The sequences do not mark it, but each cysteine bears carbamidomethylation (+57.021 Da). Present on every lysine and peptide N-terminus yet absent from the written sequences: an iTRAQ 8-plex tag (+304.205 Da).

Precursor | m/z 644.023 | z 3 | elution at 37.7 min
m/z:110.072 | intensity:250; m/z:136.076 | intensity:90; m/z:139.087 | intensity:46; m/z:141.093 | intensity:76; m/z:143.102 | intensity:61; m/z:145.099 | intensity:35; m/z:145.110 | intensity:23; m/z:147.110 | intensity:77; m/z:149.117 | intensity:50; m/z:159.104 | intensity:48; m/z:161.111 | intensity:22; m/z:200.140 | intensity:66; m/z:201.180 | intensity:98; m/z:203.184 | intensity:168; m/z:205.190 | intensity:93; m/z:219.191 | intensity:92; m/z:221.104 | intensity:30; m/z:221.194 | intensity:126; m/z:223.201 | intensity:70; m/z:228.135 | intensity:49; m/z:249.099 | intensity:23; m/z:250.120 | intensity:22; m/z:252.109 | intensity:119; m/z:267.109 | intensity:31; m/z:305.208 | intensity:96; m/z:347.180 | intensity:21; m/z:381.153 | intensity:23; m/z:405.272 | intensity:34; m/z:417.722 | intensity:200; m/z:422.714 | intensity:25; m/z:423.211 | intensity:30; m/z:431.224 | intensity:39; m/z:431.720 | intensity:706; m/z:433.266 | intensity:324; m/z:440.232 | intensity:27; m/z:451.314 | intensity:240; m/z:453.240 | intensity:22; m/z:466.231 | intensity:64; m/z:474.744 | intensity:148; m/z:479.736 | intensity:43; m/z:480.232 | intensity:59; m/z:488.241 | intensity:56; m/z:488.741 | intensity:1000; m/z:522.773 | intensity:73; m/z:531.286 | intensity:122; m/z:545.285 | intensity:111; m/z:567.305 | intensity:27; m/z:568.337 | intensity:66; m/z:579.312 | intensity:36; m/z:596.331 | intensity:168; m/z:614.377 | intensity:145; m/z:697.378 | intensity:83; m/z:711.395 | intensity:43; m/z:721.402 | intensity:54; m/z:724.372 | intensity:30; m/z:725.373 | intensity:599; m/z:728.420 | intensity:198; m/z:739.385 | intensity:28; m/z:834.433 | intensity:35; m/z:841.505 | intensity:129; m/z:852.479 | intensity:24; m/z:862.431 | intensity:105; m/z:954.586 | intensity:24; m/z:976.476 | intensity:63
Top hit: QYEHNIINYK 0.99
Modifications: only the fixed ones
Formula: C74[13C]14H136N22[15N]2O24
Calculated mass: 1929.0570 Da
Source protein: Actinin alpha 2 (ACTN2, A0A8D1QD64)
Position in protein: 680-689
Protein's organism: Sus scrofa
Neutral mass: 1929.047 Da
Stretches of unproven order: none
Ions assigned:
- 451.314: y1+
- 614.377: y2+
- 728.420: y3+
- 841.505: y4+
- 954.586: y5+
- 433.266: b1+
- 596.331: b2+
- 725.373: b3+
- 862.431: b4+
- 431.720: b4++
- 976.476: b5+
- 488.741: b5++
- 545.285: b6++
- 711.395: y3-NH3+
- 422.714: b4-H2O++
- 423.211: b4-NH3++
- 479.736: b5-H2O++
- 480.232: b5-NH3++
- 405.272: a1+
- 568.337: a2+
- 697.378: a3+
- 834.433: a4+
- 200.140: int(NI-CO)
- 228.135: int(NI)
- 249.099: int(EH-H2O)
- 252.109: int(HN)
- 267.109: int(EH)
- 381.153: int(EHN)
- 110.072: imm(H)
- 136.076: imm(Y)

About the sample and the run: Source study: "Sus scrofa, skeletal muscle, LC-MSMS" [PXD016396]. Sample from Sus scrofa domesticus. Recorded for this sample: run type: fraction series; strain: Duroc x Landrace x Large White crossbred; material: longissimus dorsi skeletal muscle; multiplexed diets: control (1.31% lysine), lysine deficiency (0.83% lysine), lysine rescue, pooled reference; fraction: 14. Digested with trypsin. Recorded with HCD fragmentation (instrument: Orbitrap Fusion).